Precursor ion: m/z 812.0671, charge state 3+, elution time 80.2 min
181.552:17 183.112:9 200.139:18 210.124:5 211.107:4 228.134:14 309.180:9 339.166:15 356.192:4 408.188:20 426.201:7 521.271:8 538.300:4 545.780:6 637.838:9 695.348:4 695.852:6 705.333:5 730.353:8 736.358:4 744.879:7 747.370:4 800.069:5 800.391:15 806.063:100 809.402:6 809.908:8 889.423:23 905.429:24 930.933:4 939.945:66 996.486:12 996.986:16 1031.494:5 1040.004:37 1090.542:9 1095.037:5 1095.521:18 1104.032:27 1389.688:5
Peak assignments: 200.139 = a2, 210.124 = b2-H2O, 211.107 = b2-NH3, 228.134 = b2, 339.166 = b3-NH3, 356.192 = b3, 426.201 = b4-NH3, 538.300 = b5-H2O, 545.780 = y9++, 637.838 = y11++, 695.348 = y12++, 695.852 = y12++ iso1, 736.358 = y19+++, 744.879 = y13++, 747.370 = y6, 800.391 = y14-H2O++, 806.063 = p-H2O+++, 809.402 = y14++, 809.908 = y14++ iso1, 889.423 = y15++, 905.429 = y8, 930.933 = y16-H2O++, 939.945 = y16++, 996.486 = y17++, 996.986 = y17++ iso1, 1031.494 = y18-NH3++, 1040.004 = y18++, 1090.542 = y9, 1095.037 = y19-H2O++, 1095.521 = y19-NH3++, 1104.032 = y19++, 1389.688 = y12
ID: QVQSLTC(+57.02)EVDALK(+57.02)GTNESLER
Match confidence: 70%
Not ruled out: none close
Measured neutral mass: 2433.179 Da

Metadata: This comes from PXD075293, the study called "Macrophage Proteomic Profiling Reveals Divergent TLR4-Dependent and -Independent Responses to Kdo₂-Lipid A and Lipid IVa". Sampled organism(s): Mus musculus. Sample conditions: strain: immortalized bone-marrow-derived macrophages (iBMDM); material: cells; genotype: AOAH knockout; treatment: Pam3CSK4 priming then transfected Kdo2-lipid A (double stimulation); time: 6 h priming then 24 h transfection. Protein cleavage by trypsin. The instrument in this experiment was LTQ Orbitrap Elite; ions were fragmented by HCD.